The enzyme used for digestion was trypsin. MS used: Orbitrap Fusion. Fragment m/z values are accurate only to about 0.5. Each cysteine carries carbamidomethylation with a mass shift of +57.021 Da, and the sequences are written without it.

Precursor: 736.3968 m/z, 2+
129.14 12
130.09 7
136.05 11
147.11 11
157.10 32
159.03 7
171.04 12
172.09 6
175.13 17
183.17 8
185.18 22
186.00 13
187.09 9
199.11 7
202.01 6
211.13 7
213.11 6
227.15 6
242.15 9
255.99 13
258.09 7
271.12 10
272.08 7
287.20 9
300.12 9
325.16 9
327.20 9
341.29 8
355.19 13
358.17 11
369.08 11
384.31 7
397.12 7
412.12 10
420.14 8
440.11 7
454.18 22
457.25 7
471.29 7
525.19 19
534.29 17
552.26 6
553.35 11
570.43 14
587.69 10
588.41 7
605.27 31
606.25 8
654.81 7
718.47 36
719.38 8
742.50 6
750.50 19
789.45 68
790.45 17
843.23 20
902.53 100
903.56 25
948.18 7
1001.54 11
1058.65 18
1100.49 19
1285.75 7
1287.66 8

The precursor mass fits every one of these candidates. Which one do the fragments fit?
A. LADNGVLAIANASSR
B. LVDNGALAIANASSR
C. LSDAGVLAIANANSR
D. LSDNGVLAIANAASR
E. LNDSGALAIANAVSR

A

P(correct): 0.99
Annotation: 157.10: a2 or y1-H2O; 175.13: y1; 185.18: b2; 300.12: b3; 397.12: b4-NH3; 420.14: y4; 454.18: b5-NH3; 471.29: b5; 534.29: y5; 552.26: b6-H2O; 553.35: b6-NH3; 570.43: b6; 588.41: y6-NH3; 605.27: y6; 606.25: y6 iso1; 718.47: y7; 719.38: y7 iso1; 789.45: y8; 790.45: y8 iso1; 902.53: y9; 903.56: y9 iso1; 1001.54: y10; 1058.65: y11; 1287.66: y13